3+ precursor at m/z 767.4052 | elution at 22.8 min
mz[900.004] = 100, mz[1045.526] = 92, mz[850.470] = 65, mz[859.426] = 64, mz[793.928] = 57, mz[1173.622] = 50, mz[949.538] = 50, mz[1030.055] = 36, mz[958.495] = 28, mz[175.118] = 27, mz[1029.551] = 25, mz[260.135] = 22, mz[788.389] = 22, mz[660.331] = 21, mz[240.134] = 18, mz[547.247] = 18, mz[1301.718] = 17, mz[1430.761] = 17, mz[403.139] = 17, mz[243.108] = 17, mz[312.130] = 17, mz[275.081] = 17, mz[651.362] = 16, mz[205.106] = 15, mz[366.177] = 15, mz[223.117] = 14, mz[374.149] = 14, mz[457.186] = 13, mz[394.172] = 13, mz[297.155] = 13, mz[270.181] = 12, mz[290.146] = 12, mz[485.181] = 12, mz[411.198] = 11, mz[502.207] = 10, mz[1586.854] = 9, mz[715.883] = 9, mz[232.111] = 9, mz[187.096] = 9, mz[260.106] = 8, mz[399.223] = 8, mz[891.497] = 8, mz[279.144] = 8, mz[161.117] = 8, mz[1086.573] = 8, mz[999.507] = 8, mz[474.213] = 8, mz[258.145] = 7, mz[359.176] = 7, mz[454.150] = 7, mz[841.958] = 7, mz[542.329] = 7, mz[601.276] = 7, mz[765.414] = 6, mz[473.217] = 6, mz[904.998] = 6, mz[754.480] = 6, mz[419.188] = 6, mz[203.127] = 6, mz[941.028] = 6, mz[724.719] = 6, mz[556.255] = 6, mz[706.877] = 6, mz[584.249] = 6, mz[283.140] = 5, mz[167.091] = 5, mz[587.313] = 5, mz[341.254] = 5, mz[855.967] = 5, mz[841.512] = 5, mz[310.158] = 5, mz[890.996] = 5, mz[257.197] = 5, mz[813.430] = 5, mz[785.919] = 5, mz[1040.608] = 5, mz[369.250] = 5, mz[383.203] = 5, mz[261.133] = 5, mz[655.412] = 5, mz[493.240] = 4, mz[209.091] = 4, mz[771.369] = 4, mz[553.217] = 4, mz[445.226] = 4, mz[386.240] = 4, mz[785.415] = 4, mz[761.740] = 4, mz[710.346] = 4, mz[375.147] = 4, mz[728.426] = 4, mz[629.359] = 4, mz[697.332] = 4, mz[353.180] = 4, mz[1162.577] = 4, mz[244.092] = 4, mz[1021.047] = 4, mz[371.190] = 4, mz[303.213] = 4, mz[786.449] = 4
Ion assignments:
ion	m/z
y1	175.12
y2	290.15
y3	419.19
y4	547.25
y5	660.33
y6	788.39
y7	859.43
y8	958.50
y9	1045.53
y10	1173.62
y10(2+)	587.31
y11	1301.72
y11(2+)	651.36
y12	1430.76
y12(2+)	715.88
y13(2+)	765.41
y14	1586.85
y14(2+)	793.93
y15(2+)	850.47
y16(2+)	900.00
y17(2+)	949.54
y18(2+)	1029.55
y19(2+)	1086.57
y19(3+)	724.72
b3	243.11
b4	403.14
b5	502.21
b6	601.28
y12-18(2+)	706.88
y14-17(2+)	785.42
y15-17(2+)	841.96
y16-18(2+)	891.00
y16-17(2+)	891.50
y17-17(2+)	941.03
y18-17(2+)	1021.05
b5-17	485.18
b6-17	584.25
b7-17	697.33
a4	375.15
a5	474.21
int C(+57.02)V-28	232.11
int EK-18	240.13
int KK	257.20
int EK	258.15
int C(+57.02)V	260.11
int VLG	270.18
int NC(+57.02)	275.08
int LQE-18	353.18
int C(+57.02)VV	359.18
int VVLG	369.25
int LQE	371.19
int NC(+57.02)V	374.15
int EKK	386.24
int LGVE	399.22
int NC(+57.02)VV	473.22
y14-17(2+) 13C	785.92
y18(2+) 13C	1030.06
Candidates: {"GANC(+57.02)VVLGVEKKSVAQLQEDR": 0.99}
Calculated mass: 2299.1954 Da
Bonds covered: 19 of 20
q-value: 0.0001
Protein match: Proteasome subunit alpha type-7-1 (Prosalpha4, P22769)
Position in protein: 39-59
Neutral mass: 2299.194 Da
Stretches of unproven order: G1-A2

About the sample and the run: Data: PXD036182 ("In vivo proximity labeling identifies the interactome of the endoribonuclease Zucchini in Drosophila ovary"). This sample is of Drosophila melanogaster origin. Experimental condition: material: ovary; genotype: transgenic Zucchini-TurboID; treatment: bait: Zucchini-TurboID; extract: streptavidin-enriched biotinylated peptides. Protease for the digest: trypsin. The mass spectrometer used was Orbitrap Eclipse, with HCD as the fragmentation method.